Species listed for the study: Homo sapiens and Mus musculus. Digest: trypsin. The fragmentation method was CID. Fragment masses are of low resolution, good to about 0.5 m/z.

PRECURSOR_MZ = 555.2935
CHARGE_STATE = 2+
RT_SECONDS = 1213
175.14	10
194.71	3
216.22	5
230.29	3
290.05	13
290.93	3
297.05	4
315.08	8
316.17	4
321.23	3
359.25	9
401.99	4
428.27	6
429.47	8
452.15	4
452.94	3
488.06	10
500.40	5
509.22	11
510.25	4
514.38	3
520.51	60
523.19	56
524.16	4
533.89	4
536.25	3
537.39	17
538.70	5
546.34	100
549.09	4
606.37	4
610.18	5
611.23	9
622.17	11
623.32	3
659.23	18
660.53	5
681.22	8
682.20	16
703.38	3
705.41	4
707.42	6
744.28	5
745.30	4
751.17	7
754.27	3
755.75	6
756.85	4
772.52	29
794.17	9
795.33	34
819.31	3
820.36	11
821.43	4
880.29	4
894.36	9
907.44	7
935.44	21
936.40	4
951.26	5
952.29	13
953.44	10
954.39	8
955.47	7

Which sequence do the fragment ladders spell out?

The 2+ precursor at m/z 555.2935 corresponds to a neutral mass of 1108.572 Da.

b ladder (N-terminus first), start = proton (1.007):
b1 359.25: +358.24 = E with the terminal +229.16
b2 488.06: +128.81 = E
b4 659.23: +171.17 = a gap that may be G + N (this step gives no order)
b5 772.52: +113.29 = L/I
b6 935.44: +162.92 = Y
Between the last b ion and the whole peptide (MH+ - H2O): 156.13 = R

That gives (tmt)-EE(171.17 Da)LYR; these steps do not settle the rest. Mass does not tell L from I, so L stands for either.

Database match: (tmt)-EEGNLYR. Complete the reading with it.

GN weighs 171.064, for the gap of 171.17.
Its calculated mass is 1108.572 Da, and the precursor gives 1108.572.

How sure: 0.90
Annotation:
precursor-H2O^2	546.34
b5	772.52
b6	935.44
b4	659.23
y5	622.17
y1	175.14
b2	488.06
b1	359.25
b6 isotope	936.40
y2-NH3	321.23
b5-H2O	754.27
y5 isotope	623.32